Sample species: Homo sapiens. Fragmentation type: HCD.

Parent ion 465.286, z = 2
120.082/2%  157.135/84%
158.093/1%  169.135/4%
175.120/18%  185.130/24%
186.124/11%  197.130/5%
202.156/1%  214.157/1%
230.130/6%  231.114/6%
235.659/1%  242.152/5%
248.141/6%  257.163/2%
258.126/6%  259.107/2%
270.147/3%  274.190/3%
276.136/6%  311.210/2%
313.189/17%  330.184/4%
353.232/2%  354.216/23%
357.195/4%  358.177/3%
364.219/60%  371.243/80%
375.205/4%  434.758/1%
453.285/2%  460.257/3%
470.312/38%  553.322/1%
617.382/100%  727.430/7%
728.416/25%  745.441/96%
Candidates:
#1 AIQFVPVR (confidence 99%)
Cleavages seen: 6 of 7; From protein: Leucine-rich repeat transmembrane neuronal protein 1 (LRRTM1, Q86UE6); Location: 172-179; Species: Homo sapiens; Observed mass: 928.557 Da
Peak assignments: 120.082 immonium F, 157.135 a2, 158.093 y1-NH3, 169.135 VP-CO internal, 175.120 y1, 185.130 b2, 197.130 VP internal, 214.157 IQ-CO internal, 235.659 y4++, 242.152 IQ internal, 248.141 QF-CO internal, 257.163 y2-NH3, 274.190 y2, 276.136 QF internal, 313.189 b3, 353.232 y3-H2O, 354.216 y3-NH3, 371.243 y3, 375.205 QFV internal, 453.285 y4-NH3, 460.257 b4, 470.312 y4, 617.382 y5, 728.416 y6-NH3, 745.441 y6